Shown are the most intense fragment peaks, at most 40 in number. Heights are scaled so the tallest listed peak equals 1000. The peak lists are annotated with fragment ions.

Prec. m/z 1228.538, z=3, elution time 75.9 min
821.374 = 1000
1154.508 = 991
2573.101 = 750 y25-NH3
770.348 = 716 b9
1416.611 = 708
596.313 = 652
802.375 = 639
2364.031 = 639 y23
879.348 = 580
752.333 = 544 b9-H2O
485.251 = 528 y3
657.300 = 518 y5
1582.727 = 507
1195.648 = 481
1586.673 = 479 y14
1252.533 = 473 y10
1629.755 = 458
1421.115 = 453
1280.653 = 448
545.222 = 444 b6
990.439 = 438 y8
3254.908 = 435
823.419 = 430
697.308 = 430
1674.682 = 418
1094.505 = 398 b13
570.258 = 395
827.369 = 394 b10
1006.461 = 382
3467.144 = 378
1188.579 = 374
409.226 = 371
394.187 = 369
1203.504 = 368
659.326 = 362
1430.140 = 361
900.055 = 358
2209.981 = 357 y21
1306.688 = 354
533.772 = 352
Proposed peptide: GSQGSQGPAGPP(ox)GP(ox)P(ox)GPP(ox)GPP(ox)GVSGGGYDFGFEGDFYR
Assignment confidence: 0.10
Not ruled out: GSQGSQGPAGPP(ox)GPP(ox)GP(ox)P(ox)GPP(ox)GVSGGGYDFGFEGDFYR, probability 0.10; GSQGSQGPAGPP(ox)GPP(ox)GPP(ox)GP(ox)P(ox)GVSGGGYDFGFEGDFYR, probability 0.05
These differ only in where the modification sits.
Measured neutral mass: 3682.592 Da

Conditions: Biological source: Rattus norvegicus. The protein sample was treated with trypsin for digestion. The instrument in this experiment was impact II.